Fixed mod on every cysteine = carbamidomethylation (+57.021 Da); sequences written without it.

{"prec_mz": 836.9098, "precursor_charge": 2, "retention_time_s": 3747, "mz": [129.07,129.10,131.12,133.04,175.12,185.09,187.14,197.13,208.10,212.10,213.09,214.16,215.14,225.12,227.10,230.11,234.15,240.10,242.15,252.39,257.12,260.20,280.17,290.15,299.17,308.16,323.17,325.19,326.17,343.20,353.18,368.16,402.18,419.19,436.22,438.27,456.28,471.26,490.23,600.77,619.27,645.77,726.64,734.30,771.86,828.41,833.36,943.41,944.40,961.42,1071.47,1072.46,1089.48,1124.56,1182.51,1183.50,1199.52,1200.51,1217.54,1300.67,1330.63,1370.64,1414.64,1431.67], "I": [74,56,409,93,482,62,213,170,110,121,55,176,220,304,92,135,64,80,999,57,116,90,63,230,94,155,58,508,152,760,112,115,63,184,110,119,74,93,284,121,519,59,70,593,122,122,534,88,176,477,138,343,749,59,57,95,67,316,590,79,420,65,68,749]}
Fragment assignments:
- 175.12: y1 +R
- 290.15: y2 +D
- 419.19: y3 +E
- 490.23: y4 +A
- 619.27: y5 +E
- 734.30: y6 +D
- 833.36: y7 +V
- 961.42: y8 +Q
- 1089.48: y9 +Q
- 1217.54: y10 +Q
- 1330.63: y11 +L
- 1431.67: y12 +T
- 242.15: b2 +IQ
- 343.20: b3 +T
- 456.28: b4 +L
- 943.41: y8-H2O
- 944.40: y8-NH3
- 1071.47: y9-H2O
- 1072.46: y9-NH3
- 1199.52: y10-H2O
- 1200.51: y10-NH3
- 1414.64: y12-NH3
- 225.12: b2-NH3
- 325.19: b3-H2O
- 326.17: b3-NH3
- 438.27: b4-H2O
- 214.16: a2
- 187.14: int TL-CO
- 197.13: int TL-H2O
- 212.10: int QT-H2O
- 215.14: int TL
- 230.11: int QT
- 257.12: int QQ
- 471.26: int QTLQ
Plausible peptides:
#1 IQTLQQQVDEAEDR 99%
Matched intensity: 80% | Backbone bonds with an ion: 12 of 13 | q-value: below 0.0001 | Protein match: Tropomyosin alpha-1 chain (TPM4, A0A8P4GGV6) | Location: 8-21 | Protein's organism: Dicentrarchus labrax

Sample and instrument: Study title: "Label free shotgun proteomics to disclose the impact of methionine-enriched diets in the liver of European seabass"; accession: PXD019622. Source organism: Dicentrarchus labrax. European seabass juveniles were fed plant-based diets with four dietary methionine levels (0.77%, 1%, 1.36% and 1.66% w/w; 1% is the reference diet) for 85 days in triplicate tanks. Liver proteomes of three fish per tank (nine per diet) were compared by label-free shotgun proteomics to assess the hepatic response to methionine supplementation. Experimental condition: material: liver; time: 85 days of feeding. Proteolysis: trypsin. The mass spectrometer used for acquisition was Q Exactive.